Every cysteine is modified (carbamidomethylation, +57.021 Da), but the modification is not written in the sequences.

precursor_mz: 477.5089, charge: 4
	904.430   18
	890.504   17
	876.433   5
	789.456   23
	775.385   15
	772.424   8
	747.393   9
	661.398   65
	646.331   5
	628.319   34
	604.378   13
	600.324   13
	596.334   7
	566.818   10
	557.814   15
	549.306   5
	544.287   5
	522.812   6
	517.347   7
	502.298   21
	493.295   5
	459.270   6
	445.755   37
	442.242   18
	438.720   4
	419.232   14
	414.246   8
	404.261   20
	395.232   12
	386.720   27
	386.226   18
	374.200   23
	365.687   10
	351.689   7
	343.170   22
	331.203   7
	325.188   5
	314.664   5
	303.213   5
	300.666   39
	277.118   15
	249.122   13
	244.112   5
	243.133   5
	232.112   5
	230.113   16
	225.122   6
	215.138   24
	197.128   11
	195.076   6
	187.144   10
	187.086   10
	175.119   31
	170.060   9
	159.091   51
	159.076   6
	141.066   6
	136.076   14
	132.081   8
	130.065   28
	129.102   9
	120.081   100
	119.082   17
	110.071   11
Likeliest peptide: GERVWFELTQGSITKR
Probability: 0.99
Mods: none
Formula: C85H135N25O25
Calculated monoisotopic mass: 1906.0061 Da
Share of listed intensity explained: 74%
Protein: Multimerin-2 (MMRN2, Q9H8L6)
Residues: 919-934
Protein's organism: Homo sapiens
Measured neutral mass: 1906.006 Da
Residues the ladder does not order: G1-R3
Peak annotations:
F immonium	120.081
a2	159.076
W immonium	159.091
y1	175.119
int. LT-CO	187.144
int. LT-H2O	197.128
int. LT	215.138
int. EL-H2O	225.122
int. TQ	230.113
int. EL	243.133
int. FE-CO	249.122
int. FE	277.118
y2	303.213
b5++	314.664
y6++	331.203
b3	343.170
y7-H2O++	386.226
y7-NH3++	386.720
y7++	395.232
y3	404.261
a4	414.246
b4	442.242
y8++	445.755
y9-H2O++	493.295
y9++	502.298
y4	517.347
y10-H2O++	557.814
y10++	566.818
a5	600.324
y5	604.378
b5	628.319
y6	661.398
a6	747.393
y7-NH3	772.424
b6	775.385
y7	789.456
a7	876.433
y8	890.504
b7	904.430

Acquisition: Species of origin: Homo sapiens. Sample details: material: urine; clinical group: healthy; extract: protein fraction (ultrafiltration retentate, digested); fraction: fraction 7-9; method: LC-MS/MS, Q Exactive. For these spectra the fragmentation method was HCD.